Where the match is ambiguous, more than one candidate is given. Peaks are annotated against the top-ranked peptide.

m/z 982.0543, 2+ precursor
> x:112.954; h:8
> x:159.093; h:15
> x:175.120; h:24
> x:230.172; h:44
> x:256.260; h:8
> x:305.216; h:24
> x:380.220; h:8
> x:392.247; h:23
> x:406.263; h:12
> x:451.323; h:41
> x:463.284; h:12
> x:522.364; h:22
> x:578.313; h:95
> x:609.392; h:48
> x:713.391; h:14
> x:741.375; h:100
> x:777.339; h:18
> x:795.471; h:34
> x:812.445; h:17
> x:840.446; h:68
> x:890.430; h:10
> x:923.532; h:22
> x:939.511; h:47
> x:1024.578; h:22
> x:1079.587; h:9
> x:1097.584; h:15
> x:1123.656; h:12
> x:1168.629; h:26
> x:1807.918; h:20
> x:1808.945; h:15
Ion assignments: 159.093 imm W; 305.216 intact tag; 392.247 b1; 451.323 y1; 463.284 b2; 522.364 y2; 578.313 b3; 609.392 y3; 741.375 b4; 795.471 y4; 840.446 b5; 923.532 y6; 939.511 b6; 1024.578 y7; 1097.584 b8; 1123.656 y8; 1168.629 b9
Putative peptide: [TMTpro]-SADYVVTGAWSAK[TMTpro] (prob. 90%)
PTMs: a TMTpro tag on the N-terminus and a TMTpro tag on K13 | Chemical formula: C77[13C]14H141N17[15N]4O26 | Cleavages seen: 12 of 12 | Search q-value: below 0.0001 | Taxon: Mus musculus | Measured neutral mass: 1962.094 Da

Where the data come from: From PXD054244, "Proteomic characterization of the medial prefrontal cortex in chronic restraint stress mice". The sample under study is from Mus musculus. Sample details: material: medial prefrontal cortex. The digestion used trypsin. Measured on Orbitrap Fusion Lumos.